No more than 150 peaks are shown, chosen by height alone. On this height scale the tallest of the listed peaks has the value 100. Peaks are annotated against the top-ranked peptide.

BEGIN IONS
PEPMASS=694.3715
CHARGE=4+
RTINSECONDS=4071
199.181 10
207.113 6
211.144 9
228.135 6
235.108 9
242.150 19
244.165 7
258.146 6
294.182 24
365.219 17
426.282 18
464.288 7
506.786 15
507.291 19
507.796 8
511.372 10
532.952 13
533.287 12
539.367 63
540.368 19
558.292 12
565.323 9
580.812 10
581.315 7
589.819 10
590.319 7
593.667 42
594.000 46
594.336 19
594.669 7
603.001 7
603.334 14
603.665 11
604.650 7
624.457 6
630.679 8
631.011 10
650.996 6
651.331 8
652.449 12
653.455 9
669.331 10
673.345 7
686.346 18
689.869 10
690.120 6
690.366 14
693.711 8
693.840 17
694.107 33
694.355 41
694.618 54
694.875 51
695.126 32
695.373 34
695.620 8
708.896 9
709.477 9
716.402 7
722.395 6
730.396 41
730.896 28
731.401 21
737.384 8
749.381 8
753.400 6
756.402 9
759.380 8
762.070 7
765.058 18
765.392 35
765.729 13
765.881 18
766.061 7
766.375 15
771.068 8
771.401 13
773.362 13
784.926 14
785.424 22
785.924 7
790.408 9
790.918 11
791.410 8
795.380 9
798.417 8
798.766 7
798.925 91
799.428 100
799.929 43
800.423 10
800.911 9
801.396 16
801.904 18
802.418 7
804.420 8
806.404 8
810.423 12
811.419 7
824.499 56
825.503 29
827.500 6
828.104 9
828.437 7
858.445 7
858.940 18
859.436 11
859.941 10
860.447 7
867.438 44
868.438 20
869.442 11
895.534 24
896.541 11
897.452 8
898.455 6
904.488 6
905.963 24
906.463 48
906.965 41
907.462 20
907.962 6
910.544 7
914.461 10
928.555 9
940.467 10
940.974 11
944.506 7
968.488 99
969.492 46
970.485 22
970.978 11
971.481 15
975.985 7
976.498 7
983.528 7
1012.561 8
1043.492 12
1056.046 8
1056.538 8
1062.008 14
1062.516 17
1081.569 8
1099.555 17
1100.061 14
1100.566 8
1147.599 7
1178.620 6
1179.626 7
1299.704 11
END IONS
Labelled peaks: int. AY-CO 207.113; int. PL 211.144; int. AY 235.108; y2+ 294.182; y3+ 365.219; b4+ 426.282; y4+ 464.288; a5+ 511.372; b14+++ 532.952; b14+++ M+1 533.287; b5+ 539.367; b5+ M+1 540.368; y12-H2O++ 580.812; y12-H2O++ M+1 581.315; y12++ 589.819; y12++ M+1 590.319; b16+++ 603.001; b16+++ M+1 603.334; b16+++ M+2 603.665; a6+ 624.457; y18+++ 650.996; y18+++ M+1 651.331; b6+ 652.449; b6+ M+1 653.455; precursor-H2O++++ 689.869; precursor-NH3++++ 690.120; precursor-NH3++++ M+1 690.366; b7+ 709.477; b13++ 730.396; b13++ M+1 730.896; b13++ M+2 731.401; b21+++ 737.384; y7+ 753.400; b22+++ 771.068; b22+++ M+1 771.401; b14-NH3++ 790.408; b14++ 798.925; b14++ M+1 799.428; b14++ M+2 799.929; y15++ 801.904; y8+ 810.423; b8+ 824.499; b8+ M+1 825.503; y16++ 858.940; y16++ M+1 859.436; y16++ M+2 859.941; y16++ M+3 860.447; y9+ 867.438; y9+ M+1 868.438; y9+ M+2 869.442; b9+ 895.534; b9+ M+1 896.541; y17++ 940.467; y17++ M+1 940.974; y10+ 968.488; y10+ M+1 969.492; y18++ 975.985; y20++ 1062.008; y20++ M+1 1062.516; y11+ 1081.569; b22-NH3++ 1147.599; y12+ 1178.620; y12+ M+1 1179.626
First choice: RGVLLLGDAYNMRHPLTGGGMTVAFK, probability 0.99
Monoisotopic mass: 2773.4520 Da
Share of listed intensity explained: 49%
Cleavages seen: 19 of 25
From protein: Squalene monooxygenase (SQLE, Q14534)
Position in protein: 401-426
Protein's organism: Homo sapiens
Observed mass: 2773.457 Da
Residues whose order the peaks leave open: R1-L4, M12-R13, G20-M21, F25-K26

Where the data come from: Species sampled: Homo sapiens. The sample: strain: U2OS; treatment: untreated; time: 0 h; extract: His10-SUMO-2 conjugate purification (denaturing). Cleaved with trypsin. MS2 fragmentation method: HCD.